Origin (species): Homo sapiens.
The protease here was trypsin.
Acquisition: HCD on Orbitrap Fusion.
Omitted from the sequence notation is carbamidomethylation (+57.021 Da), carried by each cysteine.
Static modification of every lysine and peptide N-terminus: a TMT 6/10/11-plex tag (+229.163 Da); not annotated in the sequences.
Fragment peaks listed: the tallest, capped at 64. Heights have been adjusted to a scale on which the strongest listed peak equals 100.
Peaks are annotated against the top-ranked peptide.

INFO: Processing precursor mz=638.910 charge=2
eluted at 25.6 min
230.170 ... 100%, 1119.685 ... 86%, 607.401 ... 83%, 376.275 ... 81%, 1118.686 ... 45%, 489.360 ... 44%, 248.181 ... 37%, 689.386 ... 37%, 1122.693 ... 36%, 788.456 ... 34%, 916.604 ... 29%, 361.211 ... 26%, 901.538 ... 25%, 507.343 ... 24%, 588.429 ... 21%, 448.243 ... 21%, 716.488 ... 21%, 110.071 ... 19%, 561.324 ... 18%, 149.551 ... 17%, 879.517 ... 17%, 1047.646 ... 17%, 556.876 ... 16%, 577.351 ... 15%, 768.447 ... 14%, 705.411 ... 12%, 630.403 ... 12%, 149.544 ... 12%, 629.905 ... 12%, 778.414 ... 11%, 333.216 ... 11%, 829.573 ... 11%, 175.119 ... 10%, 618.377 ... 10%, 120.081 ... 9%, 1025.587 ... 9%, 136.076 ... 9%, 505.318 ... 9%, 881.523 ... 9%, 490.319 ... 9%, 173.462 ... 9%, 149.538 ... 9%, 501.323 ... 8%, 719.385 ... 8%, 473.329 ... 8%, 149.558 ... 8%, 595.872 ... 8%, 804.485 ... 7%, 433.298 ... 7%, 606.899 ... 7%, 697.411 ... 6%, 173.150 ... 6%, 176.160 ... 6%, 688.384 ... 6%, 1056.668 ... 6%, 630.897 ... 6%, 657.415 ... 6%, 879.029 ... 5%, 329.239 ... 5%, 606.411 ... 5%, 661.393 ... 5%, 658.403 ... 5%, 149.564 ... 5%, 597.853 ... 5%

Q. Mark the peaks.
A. 230.170 whole tag | 333.216 a1 | 361.211 b1 | 376.275 y1 | 448.243 b2 | 489.360 y2 | 561.324 b3 | 588.429 y3 | 629.905 parent-H2O 2+ | 630.403 parent-H2O 2+ iso1 | 661.393 a4 | 689.386 b4 | 716.488 y4 | 788.456 b5 | 829.573 y5 | 901.538 b6 | 916.604 y6

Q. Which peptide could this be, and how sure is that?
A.
1. MSLQVIK [firm, 99%]

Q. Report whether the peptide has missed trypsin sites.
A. None present.

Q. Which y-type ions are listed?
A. y1, y2, y3, y4, y5 and y6.

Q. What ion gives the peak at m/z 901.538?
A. m/z 901.538 is b6: the first 6 residues (MSLQVI), charge 1+.